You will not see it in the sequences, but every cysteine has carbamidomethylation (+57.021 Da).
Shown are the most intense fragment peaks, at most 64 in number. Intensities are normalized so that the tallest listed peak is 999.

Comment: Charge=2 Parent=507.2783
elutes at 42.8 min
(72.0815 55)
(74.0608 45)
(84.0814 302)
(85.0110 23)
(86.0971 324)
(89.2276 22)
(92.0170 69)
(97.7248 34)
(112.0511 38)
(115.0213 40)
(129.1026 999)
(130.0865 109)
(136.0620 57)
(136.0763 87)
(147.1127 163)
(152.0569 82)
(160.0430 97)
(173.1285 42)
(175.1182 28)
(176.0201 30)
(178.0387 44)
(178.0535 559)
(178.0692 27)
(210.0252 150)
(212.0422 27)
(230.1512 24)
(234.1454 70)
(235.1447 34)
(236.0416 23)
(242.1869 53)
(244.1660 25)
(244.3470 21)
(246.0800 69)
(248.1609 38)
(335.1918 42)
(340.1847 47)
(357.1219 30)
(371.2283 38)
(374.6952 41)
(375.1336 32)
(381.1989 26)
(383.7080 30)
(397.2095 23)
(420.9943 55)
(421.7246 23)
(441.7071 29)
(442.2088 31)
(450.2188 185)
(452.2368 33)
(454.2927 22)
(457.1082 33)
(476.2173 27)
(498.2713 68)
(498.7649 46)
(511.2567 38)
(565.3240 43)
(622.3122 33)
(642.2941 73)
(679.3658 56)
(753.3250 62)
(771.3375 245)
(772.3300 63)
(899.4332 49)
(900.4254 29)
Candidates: {"RSHALNSTK": "99%"}
Modifications: none
Calculated mass: 1012.5414 Da
Mass error: +0.6 ppm
Cleavages seen: 6 of 8
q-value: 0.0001
Protein match: Large ribosomal subunit protein bL28 (rpmB, P66152)
Protein positions: 18-26
Protein's organism: Staphylococcus aureus
Ions assigned:
y1: 147.1127
y2: 248.1609
y3: 335.1918
b3: 381.1989
b4: 452.2368
b5: 565.3240
b6: 679.3658
b6++: 340.1847
b7++: 383.7080
y1-H2O: 129.1026
y1-NH3: 130.0865
y2-H2O: 230.1512
b7-H2O++: 374.6952
precursor-H2O++: 498.2713
precursor-NH3++: 498.7649
immonium T: 74.0608
immonium K-NH3: 84.0814
immonium L/I: 86.0971
Probable co-eluting peptide: IKEMNYSK (2+), giving y2 234.1454, b2 242.1869, b3 371.2283, y3 397.2095, y5 642.2941, y6 771.3375, y7 899.4332

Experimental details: The sample originates from Staphylococcus aureus. Experimental condition: material: cytoplasmic proteins; method: label-free nanoLC-MS/MS. The digest was prepared with trypsin.